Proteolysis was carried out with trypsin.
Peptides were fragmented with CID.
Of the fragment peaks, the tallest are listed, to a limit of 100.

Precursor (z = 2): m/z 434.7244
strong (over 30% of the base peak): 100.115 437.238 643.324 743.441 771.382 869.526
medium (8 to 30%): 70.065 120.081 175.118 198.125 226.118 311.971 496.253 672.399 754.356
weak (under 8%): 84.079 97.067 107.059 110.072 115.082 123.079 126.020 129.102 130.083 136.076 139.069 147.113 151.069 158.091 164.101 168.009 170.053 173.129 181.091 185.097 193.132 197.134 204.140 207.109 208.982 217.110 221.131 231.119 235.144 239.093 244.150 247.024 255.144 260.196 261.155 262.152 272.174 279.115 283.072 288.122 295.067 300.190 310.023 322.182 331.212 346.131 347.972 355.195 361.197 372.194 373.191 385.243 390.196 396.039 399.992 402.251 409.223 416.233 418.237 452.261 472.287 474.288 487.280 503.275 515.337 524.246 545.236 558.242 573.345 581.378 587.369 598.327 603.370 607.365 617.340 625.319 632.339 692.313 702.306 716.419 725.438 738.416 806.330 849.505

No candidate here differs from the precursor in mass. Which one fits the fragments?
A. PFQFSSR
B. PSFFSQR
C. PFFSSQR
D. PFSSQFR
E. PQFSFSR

(E)
For the b and y ions, the match counts are 5 for A, 2 for B, 2 for C, 3 for D and 8 for E.

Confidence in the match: confident, 99%
What each peak is: {"70.07": "Imm-P", "120.08": "Imm-F", "158.09": "y1-NH3", "175.12": "y1", "198.13": "a2", "226.12": "b2", "262.15": "y2", "373.19": "b3", "409.22": "y3", "496.25": "y4", "625.32": "y5-H2O", "643.32": "y5", "754.36": "y6-NH3", "771.38": "y6"}